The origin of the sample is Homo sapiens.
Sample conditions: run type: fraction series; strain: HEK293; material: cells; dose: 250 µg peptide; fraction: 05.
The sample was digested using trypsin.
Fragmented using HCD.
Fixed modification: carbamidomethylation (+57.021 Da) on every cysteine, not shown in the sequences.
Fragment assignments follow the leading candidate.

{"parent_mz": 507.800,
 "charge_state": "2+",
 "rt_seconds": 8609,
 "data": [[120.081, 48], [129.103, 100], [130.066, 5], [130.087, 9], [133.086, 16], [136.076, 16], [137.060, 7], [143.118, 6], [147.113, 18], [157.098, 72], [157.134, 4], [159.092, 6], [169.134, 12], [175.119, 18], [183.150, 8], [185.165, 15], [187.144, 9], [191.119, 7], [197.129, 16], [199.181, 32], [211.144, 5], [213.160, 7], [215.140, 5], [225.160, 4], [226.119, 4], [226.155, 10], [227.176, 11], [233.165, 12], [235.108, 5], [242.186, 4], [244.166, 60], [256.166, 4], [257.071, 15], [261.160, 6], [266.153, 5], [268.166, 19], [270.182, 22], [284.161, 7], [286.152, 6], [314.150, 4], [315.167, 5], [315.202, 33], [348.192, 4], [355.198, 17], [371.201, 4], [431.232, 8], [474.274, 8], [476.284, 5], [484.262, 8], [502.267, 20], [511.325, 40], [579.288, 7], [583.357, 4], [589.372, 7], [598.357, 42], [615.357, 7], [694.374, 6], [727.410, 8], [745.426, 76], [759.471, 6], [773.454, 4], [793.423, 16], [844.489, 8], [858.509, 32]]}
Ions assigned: y1 +K (147.113), y2 +P (244.166), y3 +A (315.202), y5 +PV (511.325), y5(2+) (256.166), y6 +S (598.357), y7 +F (745.426), y8 +I (858.509), b1 +[Carbamyl]-I (157.098), b2 +I (270.182), y1-NH3 (130.087), y2-H2O (226.155), y7-H2O (727.410), a1 (129.103), a2 (242.186), internal PV-CO (169.134), internal PV (197.129), internal IF-CO (233.165), internal FS (235.108), internal IF (261.160), internal SPV-H2O (266.153), internal PVA (268.166), internal SPV (284.161), internal IFS (348.192), internal SPVA (355.198), internal FSPV (431.232), immonium F (120.081)
Best hit: [Carbamyl]-IIFSPVAPK - 99%
Modifications: carbamylation on the N-terminus; Elemental formula: C49H79N11O12; Theoretical neutral mass: 1013.5910 Da; Intensity explained: 68%; Cleavages seen: 7 of 8; Protein's organism: Homo sapiens